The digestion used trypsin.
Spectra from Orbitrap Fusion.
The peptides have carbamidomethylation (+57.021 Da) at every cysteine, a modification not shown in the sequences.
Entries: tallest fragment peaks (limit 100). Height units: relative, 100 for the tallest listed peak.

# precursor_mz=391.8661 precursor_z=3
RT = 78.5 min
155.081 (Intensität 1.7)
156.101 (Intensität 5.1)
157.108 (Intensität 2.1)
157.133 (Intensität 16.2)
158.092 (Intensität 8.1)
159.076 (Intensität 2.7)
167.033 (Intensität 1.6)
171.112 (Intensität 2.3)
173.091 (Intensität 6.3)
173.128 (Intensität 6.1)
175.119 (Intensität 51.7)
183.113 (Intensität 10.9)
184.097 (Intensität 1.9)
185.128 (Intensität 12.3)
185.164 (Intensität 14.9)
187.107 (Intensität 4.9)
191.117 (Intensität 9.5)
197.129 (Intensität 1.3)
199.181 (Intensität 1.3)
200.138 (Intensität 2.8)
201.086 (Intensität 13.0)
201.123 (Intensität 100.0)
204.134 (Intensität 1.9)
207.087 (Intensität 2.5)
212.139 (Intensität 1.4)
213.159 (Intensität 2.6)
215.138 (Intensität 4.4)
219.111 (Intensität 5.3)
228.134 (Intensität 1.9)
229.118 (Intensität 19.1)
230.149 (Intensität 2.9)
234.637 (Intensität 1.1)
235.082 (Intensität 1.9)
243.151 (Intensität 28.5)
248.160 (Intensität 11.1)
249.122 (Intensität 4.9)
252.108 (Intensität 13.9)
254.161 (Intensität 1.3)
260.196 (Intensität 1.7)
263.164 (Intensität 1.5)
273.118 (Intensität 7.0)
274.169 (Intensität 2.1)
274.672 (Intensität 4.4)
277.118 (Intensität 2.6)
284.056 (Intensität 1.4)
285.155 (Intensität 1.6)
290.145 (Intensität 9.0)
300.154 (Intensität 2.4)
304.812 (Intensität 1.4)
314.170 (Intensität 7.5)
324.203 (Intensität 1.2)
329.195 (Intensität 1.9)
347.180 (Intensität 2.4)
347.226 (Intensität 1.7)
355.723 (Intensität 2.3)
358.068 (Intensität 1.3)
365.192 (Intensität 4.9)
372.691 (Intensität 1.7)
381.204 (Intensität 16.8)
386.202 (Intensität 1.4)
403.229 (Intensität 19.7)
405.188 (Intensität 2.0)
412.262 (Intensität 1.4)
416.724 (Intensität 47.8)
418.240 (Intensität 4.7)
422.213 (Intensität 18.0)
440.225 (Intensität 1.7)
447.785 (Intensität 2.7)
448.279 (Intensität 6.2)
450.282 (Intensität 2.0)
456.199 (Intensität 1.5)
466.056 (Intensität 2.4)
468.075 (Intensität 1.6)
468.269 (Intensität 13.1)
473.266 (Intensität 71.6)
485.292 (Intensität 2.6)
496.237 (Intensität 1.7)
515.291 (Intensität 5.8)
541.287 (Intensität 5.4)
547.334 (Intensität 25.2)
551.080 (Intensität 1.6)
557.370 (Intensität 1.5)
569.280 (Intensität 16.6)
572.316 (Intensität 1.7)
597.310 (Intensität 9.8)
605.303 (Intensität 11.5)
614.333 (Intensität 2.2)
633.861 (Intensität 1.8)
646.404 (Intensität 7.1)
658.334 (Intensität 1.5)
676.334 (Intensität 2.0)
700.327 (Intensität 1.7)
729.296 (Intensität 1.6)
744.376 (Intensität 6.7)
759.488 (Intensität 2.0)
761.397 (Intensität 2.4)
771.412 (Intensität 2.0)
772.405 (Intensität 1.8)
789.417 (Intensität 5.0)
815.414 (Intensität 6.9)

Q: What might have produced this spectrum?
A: HNIGFMALDR [high]

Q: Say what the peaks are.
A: y1 175.119; y2 290.145; y3 403.229; y5 605.303; b2 252.108; b3 365.192; b4 422.213; b5 569.280; b6 700.327; y1-H2O 157.108; y1-NH3 158.092; y2-NH3 273.118; y3-NH3 386.202; b2-NH3 235.082; b3-H2O 347.180; b4-NH3 405.188; a5 541.287; int NIG 285.155; int ALD 300.154

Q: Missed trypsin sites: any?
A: Count: 0.

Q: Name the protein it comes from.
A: Peptidyl-tRNA hydrolase (pth, Q5LV91, Ruegeria pomeroyi), residues 19 to 28.

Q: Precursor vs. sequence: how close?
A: Expected m/z 391.8660; deviation +0.3 ppm.